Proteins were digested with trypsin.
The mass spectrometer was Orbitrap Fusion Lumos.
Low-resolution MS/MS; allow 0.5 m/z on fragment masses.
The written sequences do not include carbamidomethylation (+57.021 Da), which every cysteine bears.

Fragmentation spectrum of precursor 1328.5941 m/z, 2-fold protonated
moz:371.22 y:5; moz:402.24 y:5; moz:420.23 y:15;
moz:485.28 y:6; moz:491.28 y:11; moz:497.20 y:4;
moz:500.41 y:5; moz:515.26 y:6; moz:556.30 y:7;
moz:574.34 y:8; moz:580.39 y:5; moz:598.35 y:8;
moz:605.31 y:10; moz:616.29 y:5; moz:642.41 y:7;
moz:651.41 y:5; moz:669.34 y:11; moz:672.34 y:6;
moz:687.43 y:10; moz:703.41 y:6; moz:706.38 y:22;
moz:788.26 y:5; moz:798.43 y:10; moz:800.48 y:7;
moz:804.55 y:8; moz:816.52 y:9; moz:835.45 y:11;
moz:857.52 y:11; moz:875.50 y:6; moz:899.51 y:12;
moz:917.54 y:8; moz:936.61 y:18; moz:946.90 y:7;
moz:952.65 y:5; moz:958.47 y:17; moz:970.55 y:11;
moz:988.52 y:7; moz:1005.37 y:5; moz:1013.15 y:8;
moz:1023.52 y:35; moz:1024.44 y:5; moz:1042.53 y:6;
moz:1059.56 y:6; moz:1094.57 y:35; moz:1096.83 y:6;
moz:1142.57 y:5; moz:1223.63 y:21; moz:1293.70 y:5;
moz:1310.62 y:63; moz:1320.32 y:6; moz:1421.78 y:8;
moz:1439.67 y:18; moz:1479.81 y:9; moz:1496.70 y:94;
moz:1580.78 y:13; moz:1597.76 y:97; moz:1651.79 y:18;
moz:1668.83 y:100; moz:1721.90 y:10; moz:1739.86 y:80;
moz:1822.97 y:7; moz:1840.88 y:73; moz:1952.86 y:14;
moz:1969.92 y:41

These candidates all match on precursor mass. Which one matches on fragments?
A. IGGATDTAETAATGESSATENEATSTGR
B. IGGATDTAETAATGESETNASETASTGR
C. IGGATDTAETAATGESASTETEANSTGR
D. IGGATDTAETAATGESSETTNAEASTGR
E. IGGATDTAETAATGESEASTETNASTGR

IGGATDTAETAATGESEASTETNASTGR, labeled E. b and y ions with a match: 18 for A, 19 for B, 19 for C, 18 for D and 24 for E.

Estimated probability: 0.99
Annotated peaks: y4-H2O (402.24), y4 (420.23), y5 (491.28), b6-H2O (497.20), b6 (515.26), b7-H2O (598.35), y6 (605.31), b7 (616.29), b8-H2O (669.34), b8 (687.43), y7 (706.38), b9-H2O (798.43), b9 (816.52), y8 (835.45), b10-H2O (899.51), b10 (917.54), y9 (936.61), b11-H2O (970.55), b11 (988.52), y10 (1023.52), y10 isotope (1024.44), b12-NH3 (1042.53), b12 (1059.56), y11 (1094.57), b13-H2O (1142.57), y12 (1223.63), y13-NH3 (1293.70), y13 (1310.62), y14-H2O (1421.78), y14 (1439.67), y15 (1496.70), y16-NH3 (1580.78), y16 (1597.76), y17-NH3 (1651.79), y17 (1668.83), y18-H2O (1721.90), y18 (1739.86), y19-H2O (1822.97), y19 (1840.88), y20-NH3 (1952.86), y20 (1969.92)